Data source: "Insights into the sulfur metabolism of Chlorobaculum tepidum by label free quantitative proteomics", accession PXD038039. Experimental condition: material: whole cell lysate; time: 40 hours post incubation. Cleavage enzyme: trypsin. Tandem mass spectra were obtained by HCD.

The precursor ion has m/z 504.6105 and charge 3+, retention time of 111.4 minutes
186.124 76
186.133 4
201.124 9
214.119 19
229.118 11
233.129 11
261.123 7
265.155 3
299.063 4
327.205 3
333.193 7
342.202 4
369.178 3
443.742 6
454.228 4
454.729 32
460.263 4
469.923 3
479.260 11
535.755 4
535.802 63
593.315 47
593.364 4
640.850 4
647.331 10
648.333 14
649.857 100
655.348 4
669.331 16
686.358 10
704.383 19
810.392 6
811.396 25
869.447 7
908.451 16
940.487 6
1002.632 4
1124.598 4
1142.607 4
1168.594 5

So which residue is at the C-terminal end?
Arginine, i.e. R.

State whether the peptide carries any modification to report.
None.

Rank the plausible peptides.
NVIDLASLPERER (confidence 99%)

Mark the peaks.
y3+ (460.263) | y5+ (686.358) | y7++ (443.742) | y8++ (479.260) | y9++ (535.802) | y10++ (593.315) | y11++ (649.857) | b2+ (214.119) | b3+ (327.205) | y5-NH3+ (669.331) | y7-NH3+ (869.447) | y8-NH3+ (940.487) | y10-NH3+ (1168.594) | y11-H2O++ (640.850) | a2+ (186.124) | SL internal (201.124) | ID internal (229.118) | IDL internal (342.202)

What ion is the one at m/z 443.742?
Peak at m/z 443.742, assigned y7++: the last 7 residues (SLPERER), charge 2+.

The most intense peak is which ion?
The m/z 649.857 peak is y11++, meaning the last 11 residues (IDLASLPERER), charge 2+.

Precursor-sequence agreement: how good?
The computed m/z is 504.6107; the error is therefore -0.5 ppm.

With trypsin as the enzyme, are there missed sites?
The enzyme failed to cut after R11, giving a count of 1.